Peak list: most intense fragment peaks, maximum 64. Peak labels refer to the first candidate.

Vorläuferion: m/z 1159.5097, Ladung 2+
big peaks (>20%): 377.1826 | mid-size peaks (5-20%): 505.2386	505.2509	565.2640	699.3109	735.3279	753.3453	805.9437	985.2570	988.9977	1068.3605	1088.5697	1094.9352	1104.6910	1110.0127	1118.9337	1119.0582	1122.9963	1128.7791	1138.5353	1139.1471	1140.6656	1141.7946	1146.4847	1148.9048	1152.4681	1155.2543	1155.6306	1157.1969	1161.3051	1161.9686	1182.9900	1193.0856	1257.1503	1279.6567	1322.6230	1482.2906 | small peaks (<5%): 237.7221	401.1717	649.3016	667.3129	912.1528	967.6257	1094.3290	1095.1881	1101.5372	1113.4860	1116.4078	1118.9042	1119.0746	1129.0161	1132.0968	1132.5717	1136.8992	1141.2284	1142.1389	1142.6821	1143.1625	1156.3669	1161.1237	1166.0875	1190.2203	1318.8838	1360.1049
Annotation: 377.1826 y4, 753.3453 b8, 505.2386 y5, 735.3279 b8-H2O, 565.2640 b6
Peptide call: SSYGGLTSPGFSYGMSSFQPGFG (60%)
Precursor neutral mass: 2317.005 Da

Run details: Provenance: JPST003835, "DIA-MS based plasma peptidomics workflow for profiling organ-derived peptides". The sample originates from Mus musculus. Experimental condition: material: pancreas; extract: endogenous peptide extract. No enzymatic digestion preceded the measurement of these peptides. What were the spectra measured on? timsTOF HT.